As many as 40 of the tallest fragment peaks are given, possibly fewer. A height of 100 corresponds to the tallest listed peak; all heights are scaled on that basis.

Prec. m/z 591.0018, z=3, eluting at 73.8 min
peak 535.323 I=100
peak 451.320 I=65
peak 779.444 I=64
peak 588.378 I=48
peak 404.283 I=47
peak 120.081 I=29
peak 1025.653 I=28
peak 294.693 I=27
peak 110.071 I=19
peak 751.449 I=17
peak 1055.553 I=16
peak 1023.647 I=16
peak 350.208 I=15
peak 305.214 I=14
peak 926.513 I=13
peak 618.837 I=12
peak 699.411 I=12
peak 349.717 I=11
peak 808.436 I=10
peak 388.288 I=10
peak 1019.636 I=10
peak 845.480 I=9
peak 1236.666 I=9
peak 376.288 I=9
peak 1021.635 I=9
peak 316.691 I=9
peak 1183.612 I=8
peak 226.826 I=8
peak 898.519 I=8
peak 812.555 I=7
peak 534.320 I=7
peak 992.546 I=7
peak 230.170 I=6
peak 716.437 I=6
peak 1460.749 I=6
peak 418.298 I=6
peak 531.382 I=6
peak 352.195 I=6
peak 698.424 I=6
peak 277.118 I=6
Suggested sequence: [TMTpro]-VMPFFEQHK[TMTpro]
Chance of being right: 99%
Mods: a TMTpro tag on the N-terminus and a TMTpro tag on K9
Formula: C71[13C]14H129N15[15N]4O19S
Bond coverage: 7 of 8
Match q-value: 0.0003
Observed mass: 1769.984 Da
Order not fixed by the main ion series: P3-F4
Assigned peaks: 110.071 (H immonium), 120.081 (F immonium), 277.118 (internal-FE), 294.693 (y2^2+), 305.214 (intact tag), 350.208 (y3-NH3^2+), 376.288 (a1), 404.283 (b1), 451.320 (y1), 535.323 (b2), 588.378 (y2), 618.837 (y7^2+), 698.424 (y3-H2O), 699.411 (y3-NH3), 716.437 (y3), 751.449 (a4), 779.444 (b4), 845.480 (y4), 898.519 (a5), 926.513 (b5), 992.546 (y5), 1055.553 (b6), 1183.612 (b7), 1236.666 (y7)

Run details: Protein cleavage by trypsin. MS used: Orbitrap Fusion Lumos.